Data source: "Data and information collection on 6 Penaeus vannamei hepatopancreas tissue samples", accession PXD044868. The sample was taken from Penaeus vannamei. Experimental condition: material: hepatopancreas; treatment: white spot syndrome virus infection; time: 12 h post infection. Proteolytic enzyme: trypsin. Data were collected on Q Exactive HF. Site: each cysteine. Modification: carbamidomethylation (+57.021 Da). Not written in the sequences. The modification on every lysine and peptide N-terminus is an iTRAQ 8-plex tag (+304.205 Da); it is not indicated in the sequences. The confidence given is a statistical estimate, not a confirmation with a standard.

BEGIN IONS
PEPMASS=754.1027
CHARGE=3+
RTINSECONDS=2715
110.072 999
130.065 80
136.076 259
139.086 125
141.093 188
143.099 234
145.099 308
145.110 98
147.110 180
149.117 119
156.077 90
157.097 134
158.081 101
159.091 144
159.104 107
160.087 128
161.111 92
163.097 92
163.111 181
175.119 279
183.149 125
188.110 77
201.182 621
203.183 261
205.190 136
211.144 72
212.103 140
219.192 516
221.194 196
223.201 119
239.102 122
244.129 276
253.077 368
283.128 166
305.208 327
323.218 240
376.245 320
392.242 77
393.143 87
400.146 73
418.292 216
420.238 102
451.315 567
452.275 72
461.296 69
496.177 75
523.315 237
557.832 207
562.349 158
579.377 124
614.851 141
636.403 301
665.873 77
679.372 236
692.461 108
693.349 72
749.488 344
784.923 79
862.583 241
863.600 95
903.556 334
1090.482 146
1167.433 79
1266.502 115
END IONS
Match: AFILLHDNEPNIQK
Match confidence: near certain, 99%
Other contenders: none found
Modifications: only the fixed ones
Precursor error: +1.1 ppm
Matched intensity: 36%
Protein match: Importin-5 (C7M84_024494, A0A3R7MI49)
Position in protein: 139-152
Cleavage: one end was not made by the enzyme
Order not fixed by the main ion series: H6-D7, P10-N11
Fragment assignments: {"imm H": 110.072, "b1": 376.245, "y1": 451.315, "y5^2": 452.275, "internal-HDNE": 496.177, "b2": 523.315, "b7^2": 557.832, "y2-NH3": 562.349, "y2": 579.377, "b8^2": 614.851, "b3": 636.403, "b9^2": 679.372, "y3": 692.461, "b4": 749.488, "b11^2": 784.923, "b5": 862.583, "y5": 903.556}